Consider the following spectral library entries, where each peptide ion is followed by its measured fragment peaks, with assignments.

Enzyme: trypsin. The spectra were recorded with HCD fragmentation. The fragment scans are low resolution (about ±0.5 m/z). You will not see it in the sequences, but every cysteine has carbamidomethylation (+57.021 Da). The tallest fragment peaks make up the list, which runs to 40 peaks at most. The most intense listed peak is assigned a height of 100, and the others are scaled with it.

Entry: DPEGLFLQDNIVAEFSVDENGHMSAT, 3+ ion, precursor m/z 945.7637
171.1 37
185.1 31 a_2
187.1 24
201.1 35
213.1 29 b_2
227.1 27
230.1 24
310.1 26
341.2 27
399.2 43 b_4
409.2 23 y_4
466.3 24
484.2 31
512.3 63 b_5
553.2 30
580.3 27
608.3 24
609.0 24
621.9 27 b_11 2+
659.4 51 b_6
772.5 85 b_7
773.5 54 b_7 13C
774.5 26
812.5 25
900.4 24 b_8
954.5 23
961.5 46 y_9
1015.6 54 b_9
1016.5 26 b_9 13C
1017.5 38
1060.5 28 y_10
1086.6 26
1112.6 27 b_10-NH3
1129.6 100 b_10
1130.6 53 b_10 13C
1147.5 29 y_11
1201.7 26
1242.7 67 b_11
1243.7 36 b_11 13C
1244.6 36
Estimated confidence: confident, 99%